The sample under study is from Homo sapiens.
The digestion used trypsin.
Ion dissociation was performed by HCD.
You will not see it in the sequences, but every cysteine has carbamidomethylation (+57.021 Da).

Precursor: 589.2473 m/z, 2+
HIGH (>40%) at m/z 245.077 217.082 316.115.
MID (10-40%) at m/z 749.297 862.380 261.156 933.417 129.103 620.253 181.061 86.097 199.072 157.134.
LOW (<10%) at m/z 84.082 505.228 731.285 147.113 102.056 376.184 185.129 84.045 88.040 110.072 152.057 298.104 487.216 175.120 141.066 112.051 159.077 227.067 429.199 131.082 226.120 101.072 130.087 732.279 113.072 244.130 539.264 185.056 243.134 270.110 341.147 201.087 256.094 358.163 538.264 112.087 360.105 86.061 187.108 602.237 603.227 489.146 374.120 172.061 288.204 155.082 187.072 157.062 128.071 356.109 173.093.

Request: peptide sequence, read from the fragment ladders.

The precursor at m/z 589.2473 with charge 2+ has a neutral mass of 1176.480 Da.

y ions in order from the C-terminus, measured from water plus a proton (19.018):
y1 147.113: +128.095 = K
y2 261.156: +114.043 = N
y3 376.184: +115.028 = D
y4 505.228: +129.044 = E
y5 620.253: +115.025 = D
y6 749.297: +129.044 = E
y7 862.380: +113.083 = L/I
y8 933.417: +71.037 = A
Remainder from the last y ion to MH+: 244.07 = possibly D + E, or M(+15.99) + P (order not shown)

b-ion ladder, read starting at the N-terminus, from a single proton (1.007):
b2 245.077: +244.070 = possibly D + E, or M(+15.99) + P (order not shown)
b3 316.115: +71.038 = A
b4 429.199: +113.084 = L/I

What the steps support is {244.070}ALEDEDNK; they leave the rest open. Read L as L or I.

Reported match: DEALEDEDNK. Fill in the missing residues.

DE weighs 244.070, for the gap of 244.070.
Peptide mass: 1176.478 Da (calculated).

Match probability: 0.99
Ions assigned:
147.113	y1
261.156	y2
376.184	y3
505.228	y4
620.253	y5
749.297	y6
862.380	y7
933.417	y8
245.077	b2
316.115	b3
429.199	b4
129.103	y1-H2O
130.087	y1-NH3
244.130	y2-NH3
487.216	y4-H2O
603.227	y5-NH3
731.285	y6-H2O
227.067	b2-H2O
298.104	b3-H2O
88.040	a1
217.082	a2
157.134	AL-CO internal
173.093	EA-CO internal
185.129	AL internal
201.087	EA internal
243.134	LE internal
356.109	EDE-H2O internal
358.163	LED internal
360.105	DED internal
374.120	EDE internal
489.146	EDED internal
84.045	immonium E-H2O
84.082	immonium K-NH3
86.097	immonium L/I
102.056	immonium E